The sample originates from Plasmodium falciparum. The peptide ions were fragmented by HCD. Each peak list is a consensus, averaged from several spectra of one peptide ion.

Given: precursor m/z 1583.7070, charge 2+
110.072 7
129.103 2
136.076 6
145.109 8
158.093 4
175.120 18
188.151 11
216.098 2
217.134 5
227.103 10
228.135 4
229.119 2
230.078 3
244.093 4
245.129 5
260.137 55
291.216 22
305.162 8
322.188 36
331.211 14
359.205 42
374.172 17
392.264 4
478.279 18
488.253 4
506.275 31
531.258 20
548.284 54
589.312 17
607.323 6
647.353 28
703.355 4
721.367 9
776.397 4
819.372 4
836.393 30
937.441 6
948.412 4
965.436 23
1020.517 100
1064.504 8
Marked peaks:
y1 175.120
y2 322.188
y4 548.284
y5 647.353
y6 776.397
y8 1020.517
b1 260.137
b2 359.205
b3 506.275
b4 607.323
b5 721.367
b6 836.393
b7 965.436
b8 1064.504
y1-17 158.093
y2-17 305.162
y4-17 531.258
b4-18 589.312
b5-18 703.355
b6-17 819.372
b7-17 948.412
a2 331.211
a3 478.279
a7 937.441
internal TN 216.098
internal PF-28 217.134
internal PE 227.103
internal VQ 228.135
internal EV 229.119
internal ND 230.078
internal QD 244.093
internal PF 245.129
internal PFE 374.172
imm(Y) 136.076
tag ion 145.109
Proposed peptide: [iTRAQ4plex]-DVFTNDEVC[Carbamidomethyl]SDSYVQQDPFEVPEFR (prob. 99%)
Molecular formula: C136[13C]3H200N33[15N]O49S; Share of listed intensity explained: 92%; Bonds covered: 14 of 24; Order not shown by the fragments: C9-D17, P18-F19, P22-E23